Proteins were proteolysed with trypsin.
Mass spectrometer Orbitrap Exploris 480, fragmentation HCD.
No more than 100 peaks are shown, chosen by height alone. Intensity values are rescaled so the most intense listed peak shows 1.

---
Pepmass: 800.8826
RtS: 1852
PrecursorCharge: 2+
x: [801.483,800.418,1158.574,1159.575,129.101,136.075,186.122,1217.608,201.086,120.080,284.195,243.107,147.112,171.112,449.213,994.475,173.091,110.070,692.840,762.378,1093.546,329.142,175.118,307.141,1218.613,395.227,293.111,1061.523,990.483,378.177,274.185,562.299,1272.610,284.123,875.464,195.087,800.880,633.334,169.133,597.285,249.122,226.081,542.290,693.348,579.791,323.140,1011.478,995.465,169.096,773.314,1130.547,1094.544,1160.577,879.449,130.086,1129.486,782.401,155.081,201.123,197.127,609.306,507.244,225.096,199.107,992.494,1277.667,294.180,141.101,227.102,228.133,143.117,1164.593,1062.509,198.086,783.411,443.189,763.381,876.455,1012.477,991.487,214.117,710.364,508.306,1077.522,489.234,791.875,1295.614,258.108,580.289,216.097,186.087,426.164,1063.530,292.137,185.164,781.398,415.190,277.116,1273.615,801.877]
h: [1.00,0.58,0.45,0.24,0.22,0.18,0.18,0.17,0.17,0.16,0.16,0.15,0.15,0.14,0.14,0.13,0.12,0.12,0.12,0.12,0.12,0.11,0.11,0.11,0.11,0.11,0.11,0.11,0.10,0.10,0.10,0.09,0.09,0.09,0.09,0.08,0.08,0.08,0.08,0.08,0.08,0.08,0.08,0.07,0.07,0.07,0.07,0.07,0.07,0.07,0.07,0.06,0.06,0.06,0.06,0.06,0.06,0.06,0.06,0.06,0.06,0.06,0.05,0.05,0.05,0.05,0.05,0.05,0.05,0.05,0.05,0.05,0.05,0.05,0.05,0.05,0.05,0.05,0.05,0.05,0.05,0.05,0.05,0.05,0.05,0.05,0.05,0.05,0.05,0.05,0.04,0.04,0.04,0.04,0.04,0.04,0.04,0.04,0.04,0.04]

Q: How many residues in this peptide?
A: Length: 15 residues.

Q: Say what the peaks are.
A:
129.10,y1-H2O
130.09,y1-NH3
147.11,y1
173.09,a2
201.09,b2
284.12,int(PAD)
307.14,y2
329.14,b3
378.18,y3
415.19,a4
443.19,b4
449.21,y4
562.30,y5
579.79,y11^2
580.29,y11^2 isotope
597.29,int(PADIEA)
633.33,y6
762.38,y7
763.38,y7 isotope
791.88,precursor-H2O^2
800.88,precursor^2
875.46,y8
990.48,y9
991.49,y9 isotope
992.49,y9 2nd isotope
1061.52,y10
1158.57,y11
1159.58,y11 isotope
1160.58,y11 2nd isotope
1272.61,y12
1273.62,y12 isotope

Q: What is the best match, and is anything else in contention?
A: AEQNPADIEALAAC(cam)K
Assignment confidence: very strong, 99%
Close rivals: none found

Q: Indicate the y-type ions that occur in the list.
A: y1, y2, y3, y4, y5, y6, y7, y8, y9, y10, y11 and y12.

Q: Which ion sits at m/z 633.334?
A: The ion at m/z 633.334 is y6, corresponding to the last 6 residues (ALAACK), charge 1+.

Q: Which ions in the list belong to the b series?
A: b2, b3 and b4.

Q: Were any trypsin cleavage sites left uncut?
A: Missed sites: 0.